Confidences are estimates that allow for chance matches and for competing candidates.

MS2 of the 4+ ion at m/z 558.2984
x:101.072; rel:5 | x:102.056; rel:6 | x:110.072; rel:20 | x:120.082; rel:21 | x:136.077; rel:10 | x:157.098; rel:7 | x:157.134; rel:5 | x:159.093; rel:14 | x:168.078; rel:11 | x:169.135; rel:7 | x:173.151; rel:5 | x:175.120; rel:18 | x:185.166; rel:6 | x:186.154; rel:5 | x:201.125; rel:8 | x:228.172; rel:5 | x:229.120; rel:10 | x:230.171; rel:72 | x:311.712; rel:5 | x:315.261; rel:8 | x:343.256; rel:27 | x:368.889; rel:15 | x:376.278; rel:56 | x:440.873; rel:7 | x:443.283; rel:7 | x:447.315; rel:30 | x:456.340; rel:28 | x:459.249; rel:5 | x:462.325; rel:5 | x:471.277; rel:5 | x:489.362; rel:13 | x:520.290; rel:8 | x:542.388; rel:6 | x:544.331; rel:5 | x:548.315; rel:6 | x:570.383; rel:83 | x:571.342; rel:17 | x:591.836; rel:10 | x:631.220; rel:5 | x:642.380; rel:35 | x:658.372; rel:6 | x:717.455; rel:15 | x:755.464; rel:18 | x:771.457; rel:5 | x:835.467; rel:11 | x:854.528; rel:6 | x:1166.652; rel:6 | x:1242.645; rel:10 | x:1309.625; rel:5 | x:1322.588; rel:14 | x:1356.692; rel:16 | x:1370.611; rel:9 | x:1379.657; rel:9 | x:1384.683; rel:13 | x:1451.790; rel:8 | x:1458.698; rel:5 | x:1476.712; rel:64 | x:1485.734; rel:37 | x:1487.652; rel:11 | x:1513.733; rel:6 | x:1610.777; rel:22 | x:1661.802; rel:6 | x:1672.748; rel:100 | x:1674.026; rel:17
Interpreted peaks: 376.278 is y1 +K(+229.16); 489.362 is y2 +L; 717.455 is y4 +PM; 1379.657 is y9; 1476.712 is y10 +P; 343.256 is b1 +(+229.16)-L; 456.340 is b2 +I; 570.383 is b3 +N; 1513.733 is b11; 1610.777 is b12 +P; 1458.698 is y10-18; 315.261 is a1; 542.388 is a3; 1485.734 is a11; 120.082 is immonium F; 136.077 is immonium Y; 230.171 is whole tag
Proposed sequence: (+229.16)-LINPSPAFYNEPMLK(+229.16) plus a potassium ion in place of a proton (+37.956 Da), site not determined
Estimated probability: 0.90
Protein: Acetylornithine aminotransferase (argD, Q0K7C1)
Position in protein: 68-82
Organism: Cupriavidus necator
Precursor neutral mass: 2229.164 Da

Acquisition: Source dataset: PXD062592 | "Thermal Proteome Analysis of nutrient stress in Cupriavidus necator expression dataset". The sample comes from Cupriavidus necator H16. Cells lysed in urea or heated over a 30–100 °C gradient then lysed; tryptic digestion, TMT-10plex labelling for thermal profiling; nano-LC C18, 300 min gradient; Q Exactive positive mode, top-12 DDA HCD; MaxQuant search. Sample conditions: strain: H16; material: cells. Digestion enzyme: trypsin. Instrument of acquisition: Q Exactive. Where isotope peaks gave a fragment's charge, it was converted to its singly charged m/z.